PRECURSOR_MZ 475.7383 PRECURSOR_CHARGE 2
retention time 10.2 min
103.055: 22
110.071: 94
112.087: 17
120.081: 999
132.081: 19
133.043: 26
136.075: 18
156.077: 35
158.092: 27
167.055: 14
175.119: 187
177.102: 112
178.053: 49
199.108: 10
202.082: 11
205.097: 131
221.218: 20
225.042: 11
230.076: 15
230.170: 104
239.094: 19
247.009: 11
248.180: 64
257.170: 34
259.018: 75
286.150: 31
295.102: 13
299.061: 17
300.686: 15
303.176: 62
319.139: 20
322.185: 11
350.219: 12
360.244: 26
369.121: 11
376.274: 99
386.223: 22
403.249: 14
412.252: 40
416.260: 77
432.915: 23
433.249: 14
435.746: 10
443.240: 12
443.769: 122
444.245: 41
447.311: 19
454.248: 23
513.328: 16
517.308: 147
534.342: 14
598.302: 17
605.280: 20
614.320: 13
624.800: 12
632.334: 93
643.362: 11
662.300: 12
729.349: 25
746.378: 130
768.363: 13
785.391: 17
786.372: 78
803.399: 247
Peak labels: {"175.119": "y1 +R", "303.176": "y2 +Q", "416.260": "y3 +L", "517.308": "y4 +T", "632.334": "y5 +D", "746.378": "y6 +N", "803.399": "y7 +G", "205.097": "b2 +FG", "319.139": "b3 +N", "158.092": "y1-NH3", "286.150": "y2-NH3", "614.320": "y5-H2O", "729.349": "y6-NH3", "785.391": "y7-H2O", "786.372": "y7-NH3", "177.102": "a2", "202.082": "internal ND-CO", "230.076": "internal ND", "112.087": "imm R-NH3", "120.081": "imm F"}
Matches: {"FGNDTLQR": 0.99}
PTMs: none; Molecular formula: C40H63N13O14; Calculated monoisotopic mass: 949.4617 Da; Mass error: +0.3 ppm; Backbone bonds with an ion: 7 of 7; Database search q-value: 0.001; Measured neutral mass: 949.462 Da; Residues the ladder does not order: none

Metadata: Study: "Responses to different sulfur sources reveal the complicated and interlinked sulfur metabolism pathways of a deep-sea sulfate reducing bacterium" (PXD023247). organism=Oceanidesulfovibrio marinus. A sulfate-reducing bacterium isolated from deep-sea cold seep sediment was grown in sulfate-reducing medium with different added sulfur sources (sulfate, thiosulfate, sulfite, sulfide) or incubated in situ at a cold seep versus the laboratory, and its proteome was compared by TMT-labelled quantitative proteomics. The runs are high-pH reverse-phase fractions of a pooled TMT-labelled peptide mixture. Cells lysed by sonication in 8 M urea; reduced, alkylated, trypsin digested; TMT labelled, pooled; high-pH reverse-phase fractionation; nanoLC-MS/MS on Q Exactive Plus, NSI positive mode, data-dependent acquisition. The peptides come from proteins digested with trypsin. How were the spectra acquired? On Q Exactive Plus, using HCD.